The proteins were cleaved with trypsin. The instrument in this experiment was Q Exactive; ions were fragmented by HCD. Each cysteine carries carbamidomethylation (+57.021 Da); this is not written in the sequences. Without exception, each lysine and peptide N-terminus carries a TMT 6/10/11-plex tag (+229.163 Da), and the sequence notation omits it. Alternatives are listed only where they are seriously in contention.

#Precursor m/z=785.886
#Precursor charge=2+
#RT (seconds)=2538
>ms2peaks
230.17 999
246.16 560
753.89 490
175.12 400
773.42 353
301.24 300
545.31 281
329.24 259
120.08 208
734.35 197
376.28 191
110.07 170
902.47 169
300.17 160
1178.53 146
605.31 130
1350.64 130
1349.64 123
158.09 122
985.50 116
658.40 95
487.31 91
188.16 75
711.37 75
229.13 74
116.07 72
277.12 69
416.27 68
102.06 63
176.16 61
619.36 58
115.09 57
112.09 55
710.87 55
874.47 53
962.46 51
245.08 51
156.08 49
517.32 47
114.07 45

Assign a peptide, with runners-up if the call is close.
VSEIDEM(+15.99)FEAR
Confidence: 99%

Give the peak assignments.
m/z 230.17: tag ion
m/z 246.16: y(2)
m/z 753.89: precursor-CH4SO^2+
m/z 175.12: y(1)
m/z 773.42: b(5)
m/z 301.24: a(1)
m/z 545.31: b(3)
m/z 329.24: b(1)
m/z 120.08: imm F
m/z 734.35: y(6)-CH4SO
m/z 902.47: b(6)
m/z 1178.53: y(10)-CH4SO
m/z 605.31: y(5)-CH4SO
m/z 158.09: y(1)-NH3
m/z 985.50: b(7)-CH4SO
m/z 658.40: b(4)
m/z 229.13: y(2)-NH3
m/z 277.12: int FE
m/z 416.27: b(2)
m/z 102.06: imm E
m/z 112.09: imm R-NH3
m/z 874.47: a(6)
m/z 962.46: y(8)-CH4SO
m/z 245.08: int DE
m/z 517.32: a(3)

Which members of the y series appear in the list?
y1 and y2.

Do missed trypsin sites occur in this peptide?
It has none.

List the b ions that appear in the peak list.
b1, b2, b3, b4, b5 and b6.

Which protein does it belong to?
Cholesterol transporter ABCA5 (Abca5, Q8K448), residues 545 to 555.